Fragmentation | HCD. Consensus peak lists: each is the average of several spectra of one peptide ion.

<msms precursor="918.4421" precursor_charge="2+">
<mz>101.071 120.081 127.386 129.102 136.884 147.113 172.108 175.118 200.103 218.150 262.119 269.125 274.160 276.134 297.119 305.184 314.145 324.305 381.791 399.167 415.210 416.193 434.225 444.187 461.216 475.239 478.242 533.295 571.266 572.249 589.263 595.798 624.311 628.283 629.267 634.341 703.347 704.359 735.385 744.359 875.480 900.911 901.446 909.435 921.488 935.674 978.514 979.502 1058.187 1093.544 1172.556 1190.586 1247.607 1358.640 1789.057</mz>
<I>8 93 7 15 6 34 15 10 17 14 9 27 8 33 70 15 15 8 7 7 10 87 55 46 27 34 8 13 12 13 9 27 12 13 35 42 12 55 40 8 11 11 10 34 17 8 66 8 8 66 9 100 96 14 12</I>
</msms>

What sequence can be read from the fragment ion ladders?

The uncharged mass of the precursor at m/z 918.4421 (2+) is 1834.870 Da.

In the y series, reading runs from the C-terminus and begins at water plus a proton (19.018):
y1 147.113: +128.095 = K
y2 218.150: +71.037 = A
y3 305.184: +87.034 = S
y4 434.225: +129.041 = E
y5 533.295: +99.070 = V
y6 634.341: +101.046 = T
y7 735.385: +101.044 = T
y9 921.488: +186.103 = possibly S + V
y10 978.514: +57.026 = G
y11 1093.544: +115.030 = a mass that would fit D
y12 1190.586: +97.042 = P
y13 1247.607: +57.021 = G
Interval from the last y ion to the full peptide (MH+): 588.27 = residues not identified by this step

b ladder, read from the N-terminal end, beginning with a proton (1.007):
b2 200.103: +199.096 = possibly A + Q
b ion 314.145: +114.042 = a mass that would fit N, or G + G
b ion 461.216: +147.071 = F
b ion 589.263: +128.047 = Q

Result: {199.096}{114.042}FQGP{115.030}G{186.103}TTVESAK, incomplete where a mass is shown.

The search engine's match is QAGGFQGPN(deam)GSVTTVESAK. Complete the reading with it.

- QA: calculated 199.096, observed 199.096
- GG: calculated 114.043, observed 114.042
- N(deam): calculated 115.027, observed 115.030
- SV: calculated 186.100, observed 186.103
The whole peptide comes to 1834.870 Da, against 1834.870 measured.

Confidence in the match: 99%
What each peak is:
147.113 → y1
218.150 → y2
305.184 → y3
434.225 → y4
533.295 → y5
634.341 → y6
735.385 → y7
921.488 → y9
978.514 → y10
1093.544 → y11
1190.586 → y12
595.798 → y12^2
1247.607 → y13
624.311 → y13^2
200.103 → b2
314.145 → b4
461.216 → b5
589.263 → b6
129.102 → y1-H2O
1172.556 → y12-H2O
1358.640 → y14-NH3
297.119 → b4-NH3
444.187 → b5-NH3
571.266 → b6-H2O
572.249 → b6-NH3
628.283 → b7-H2O
629.267 → b7-NH3
101.071 → a1
172.108 → a2
909.435 → p-H2O^2
262.119 → internal GGF
276.134 → internal FQ
120.081 → immonium F
979.502 → y10 M+1